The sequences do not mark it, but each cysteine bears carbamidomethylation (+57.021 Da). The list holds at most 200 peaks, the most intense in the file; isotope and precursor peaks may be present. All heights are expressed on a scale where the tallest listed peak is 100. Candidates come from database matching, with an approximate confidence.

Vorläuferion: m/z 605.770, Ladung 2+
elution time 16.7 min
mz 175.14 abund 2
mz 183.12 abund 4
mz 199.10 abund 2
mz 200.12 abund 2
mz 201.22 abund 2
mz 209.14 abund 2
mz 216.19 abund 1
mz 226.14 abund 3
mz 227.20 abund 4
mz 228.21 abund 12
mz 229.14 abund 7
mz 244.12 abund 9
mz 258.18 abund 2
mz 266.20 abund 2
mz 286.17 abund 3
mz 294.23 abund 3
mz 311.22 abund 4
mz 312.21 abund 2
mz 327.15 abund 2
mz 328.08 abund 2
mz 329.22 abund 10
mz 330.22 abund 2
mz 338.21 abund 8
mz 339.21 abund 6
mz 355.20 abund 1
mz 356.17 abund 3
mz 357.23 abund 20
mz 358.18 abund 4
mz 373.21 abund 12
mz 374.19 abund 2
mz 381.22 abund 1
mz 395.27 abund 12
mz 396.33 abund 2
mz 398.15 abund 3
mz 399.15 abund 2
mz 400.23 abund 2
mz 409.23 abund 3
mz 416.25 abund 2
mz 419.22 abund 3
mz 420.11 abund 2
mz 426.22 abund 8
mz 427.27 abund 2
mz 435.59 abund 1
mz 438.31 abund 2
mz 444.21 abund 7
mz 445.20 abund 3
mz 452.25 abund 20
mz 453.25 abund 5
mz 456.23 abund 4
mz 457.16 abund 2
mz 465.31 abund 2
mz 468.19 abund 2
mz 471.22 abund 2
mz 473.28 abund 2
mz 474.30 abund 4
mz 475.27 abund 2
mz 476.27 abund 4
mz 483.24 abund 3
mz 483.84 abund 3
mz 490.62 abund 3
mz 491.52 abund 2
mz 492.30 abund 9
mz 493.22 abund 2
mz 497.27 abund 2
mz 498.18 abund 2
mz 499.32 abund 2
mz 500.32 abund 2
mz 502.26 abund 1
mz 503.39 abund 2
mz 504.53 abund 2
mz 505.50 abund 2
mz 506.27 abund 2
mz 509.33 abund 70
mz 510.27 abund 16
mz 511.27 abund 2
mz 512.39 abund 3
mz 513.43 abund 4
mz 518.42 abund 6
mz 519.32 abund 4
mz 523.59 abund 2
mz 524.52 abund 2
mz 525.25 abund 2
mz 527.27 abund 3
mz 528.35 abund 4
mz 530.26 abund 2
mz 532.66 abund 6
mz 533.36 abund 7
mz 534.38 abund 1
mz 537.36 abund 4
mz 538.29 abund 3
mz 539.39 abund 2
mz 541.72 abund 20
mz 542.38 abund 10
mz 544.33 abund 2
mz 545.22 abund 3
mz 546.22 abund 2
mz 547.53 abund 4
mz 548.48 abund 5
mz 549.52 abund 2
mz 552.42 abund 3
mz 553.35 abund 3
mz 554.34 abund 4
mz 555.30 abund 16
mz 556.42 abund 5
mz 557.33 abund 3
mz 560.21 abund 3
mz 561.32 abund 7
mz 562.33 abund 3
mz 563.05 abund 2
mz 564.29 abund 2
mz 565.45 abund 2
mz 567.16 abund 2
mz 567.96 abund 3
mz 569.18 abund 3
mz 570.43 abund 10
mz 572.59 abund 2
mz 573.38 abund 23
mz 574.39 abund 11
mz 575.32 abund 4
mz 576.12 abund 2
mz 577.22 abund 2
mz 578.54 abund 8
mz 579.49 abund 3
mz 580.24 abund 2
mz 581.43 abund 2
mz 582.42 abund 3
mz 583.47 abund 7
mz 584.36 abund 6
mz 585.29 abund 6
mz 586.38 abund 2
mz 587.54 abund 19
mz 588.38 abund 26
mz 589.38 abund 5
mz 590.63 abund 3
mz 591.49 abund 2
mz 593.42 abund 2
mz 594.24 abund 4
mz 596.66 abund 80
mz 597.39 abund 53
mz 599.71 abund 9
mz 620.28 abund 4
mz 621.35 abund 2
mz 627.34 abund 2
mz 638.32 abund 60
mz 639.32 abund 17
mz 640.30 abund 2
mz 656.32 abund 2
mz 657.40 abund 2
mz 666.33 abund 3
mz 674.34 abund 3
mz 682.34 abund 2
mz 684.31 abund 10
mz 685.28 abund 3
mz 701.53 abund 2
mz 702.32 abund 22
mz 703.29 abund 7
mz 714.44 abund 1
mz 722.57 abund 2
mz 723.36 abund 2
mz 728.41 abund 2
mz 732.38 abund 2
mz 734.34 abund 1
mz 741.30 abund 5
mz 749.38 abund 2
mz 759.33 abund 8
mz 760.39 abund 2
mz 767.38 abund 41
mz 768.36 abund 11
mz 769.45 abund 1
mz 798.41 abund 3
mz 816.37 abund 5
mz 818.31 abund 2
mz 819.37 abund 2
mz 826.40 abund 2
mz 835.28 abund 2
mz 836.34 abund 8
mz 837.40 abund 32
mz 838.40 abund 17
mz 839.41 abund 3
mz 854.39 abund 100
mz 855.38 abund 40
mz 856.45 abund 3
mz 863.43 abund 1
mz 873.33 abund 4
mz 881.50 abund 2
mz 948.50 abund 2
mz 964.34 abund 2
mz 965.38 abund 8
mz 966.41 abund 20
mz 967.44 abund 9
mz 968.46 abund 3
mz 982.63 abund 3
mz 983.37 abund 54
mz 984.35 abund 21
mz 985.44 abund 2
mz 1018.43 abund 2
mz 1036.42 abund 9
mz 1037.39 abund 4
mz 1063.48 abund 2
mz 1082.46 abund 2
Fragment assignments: y1 at 175.14; b3 at 228.21; a4 at 329.22; y2 at 338.21; b4 at 357.23; b4 13C at 358.18; y3 at 395.27; y3 13C at 396.33; a5 at 416.25; b5-H2O at 426.22; b5-H2O 13C at 427.27; b5 at 444.21; b5 13C at 445.20; y4 at 452.25; y4 13C at 453.25; y5-NH3 or y9^2+ at 492.30; y5 at 509.33; y5 13C at 510.27; y10^2+ at 541.72; b6-H2O at 555.30; b6-H2O 13C at 556.42; y11^2+ at 570.43; b6 at 573.38; b6 13C at 574.39; prec-H2O^2+ at 596.66; y6-H2O at 620.28; y6 at 638.32; y6 13C at 639.32; b7-H2O at 684.31; b7-H2O 13C at 685.28; b7 at 702.32; b7 13C at 703.29; b8-H2O at 741.30; b8 at 759.33; b8 13C at 760.39; y7 at 767.38; y7 13C at 768.36; b9-H2O at 798.41; b9 at 816.37; y8-NH3 at 837.40; y8-NH3 13C at 838.40; y8 at 854.39; y8 13C at 855.38; b10 at 873.33; y9-NH3 at 966.41; y9-NH3 13C at 967.44; y9 at 983.37; y9 13C at 984.35; b11-H2O at 1018.43; b11 at 1036.42; b11 13C at 1037.39
Candidate: AGVESEEGGGYR (prob. 0.99)
Modified residues: none; Molecular formula: C49H75N15O21; Share of listed intensity explained: 63%; Cleavages seen: 11 of 11; Cleavage: one end was not made by the enzyme

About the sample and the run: Data were collected with CID fragmentation on Orbitrap Fusion ETD. The fragment scans are low resolution (about ±0.5 m/z). Source: synthetic peptides.